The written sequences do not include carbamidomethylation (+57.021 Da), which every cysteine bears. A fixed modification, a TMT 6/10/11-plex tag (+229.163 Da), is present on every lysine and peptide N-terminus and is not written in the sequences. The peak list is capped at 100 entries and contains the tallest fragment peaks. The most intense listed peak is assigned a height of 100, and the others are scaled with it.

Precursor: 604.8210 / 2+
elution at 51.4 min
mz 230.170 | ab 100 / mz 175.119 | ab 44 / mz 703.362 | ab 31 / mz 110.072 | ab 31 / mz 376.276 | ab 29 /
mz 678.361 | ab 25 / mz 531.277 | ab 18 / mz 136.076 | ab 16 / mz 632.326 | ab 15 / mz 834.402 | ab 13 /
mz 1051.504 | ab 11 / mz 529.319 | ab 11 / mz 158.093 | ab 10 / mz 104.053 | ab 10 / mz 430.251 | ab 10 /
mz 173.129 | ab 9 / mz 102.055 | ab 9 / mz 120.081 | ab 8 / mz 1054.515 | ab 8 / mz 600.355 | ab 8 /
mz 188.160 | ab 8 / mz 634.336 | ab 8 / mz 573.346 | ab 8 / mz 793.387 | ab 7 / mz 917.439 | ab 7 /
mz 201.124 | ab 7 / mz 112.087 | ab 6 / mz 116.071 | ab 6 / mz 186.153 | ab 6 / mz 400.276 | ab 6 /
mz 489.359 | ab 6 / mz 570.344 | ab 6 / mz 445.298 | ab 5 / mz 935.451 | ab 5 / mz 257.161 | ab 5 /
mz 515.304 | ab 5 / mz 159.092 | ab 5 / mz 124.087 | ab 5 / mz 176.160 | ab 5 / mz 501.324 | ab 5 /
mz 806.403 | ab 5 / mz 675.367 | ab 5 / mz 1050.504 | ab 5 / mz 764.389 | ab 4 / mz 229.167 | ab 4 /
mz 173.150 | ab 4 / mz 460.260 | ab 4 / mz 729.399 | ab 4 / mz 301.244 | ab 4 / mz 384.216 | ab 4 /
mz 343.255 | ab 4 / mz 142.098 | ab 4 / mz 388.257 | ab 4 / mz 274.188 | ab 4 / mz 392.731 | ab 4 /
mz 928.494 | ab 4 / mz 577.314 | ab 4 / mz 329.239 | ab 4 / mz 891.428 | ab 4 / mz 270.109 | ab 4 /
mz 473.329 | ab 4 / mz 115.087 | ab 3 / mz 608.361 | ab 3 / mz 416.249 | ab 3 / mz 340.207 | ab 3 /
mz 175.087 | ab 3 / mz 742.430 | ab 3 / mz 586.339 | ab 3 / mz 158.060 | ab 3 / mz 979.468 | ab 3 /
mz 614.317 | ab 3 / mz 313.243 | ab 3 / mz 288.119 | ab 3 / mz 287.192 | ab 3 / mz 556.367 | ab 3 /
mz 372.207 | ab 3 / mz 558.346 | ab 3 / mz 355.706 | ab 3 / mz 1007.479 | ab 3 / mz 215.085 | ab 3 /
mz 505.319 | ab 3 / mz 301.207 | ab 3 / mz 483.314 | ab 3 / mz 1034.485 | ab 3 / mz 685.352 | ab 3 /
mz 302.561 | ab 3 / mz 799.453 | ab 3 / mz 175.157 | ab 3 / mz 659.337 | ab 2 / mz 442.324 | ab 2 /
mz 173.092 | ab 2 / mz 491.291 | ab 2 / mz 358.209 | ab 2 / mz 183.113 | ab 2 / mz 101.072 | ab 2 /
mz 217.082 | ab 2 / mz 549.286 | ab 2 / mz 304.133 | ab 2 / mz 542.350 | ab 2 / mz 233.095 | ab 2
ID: WDTAMTVR (prob. 99%)
Calculated mass: 1207.6222 Da
Share of listed intensity explained: 47%
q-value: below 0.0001
Protein match: Titin (Ttn, A2ASS6)
Observed mass: 1207.627 Da
Residues whose order the peaks leave open: none
Fragment annotation:
175.119 → y1
274.188 → y2
577.314 → y5
678.361 → y6
793.387 → y7
416.249 → b1
531.277 → b2
632.326 → b3
703.362 → b4
834.402 → b5
935.451 → b6
158.093 → y1-NH3
257.161 → y2-NH3
358.209 → y3-NH3
614.317 → b3-H2O
685.352 → b4-H2O
917.439 → b6-H2O
388.257 → a1
675.367 → a4
806.403 → a5
270.109 → internal DTA-H2O
288.119 → internal DTA
304.133 → internal TAM
104.053 → M immonium
112.087 → R-NH3 immonium
159.092 → W immonium
230.170 → cleaved tag

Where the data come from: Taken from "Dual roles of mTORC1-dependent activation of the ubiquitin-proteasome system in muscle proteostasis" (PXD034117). The origin of the sample is Mus musculus. Conditions of this sample: material: skeletal muscle. Proteins were proteolysed with trypsin. The mass spectrometer was Q Exactive HF.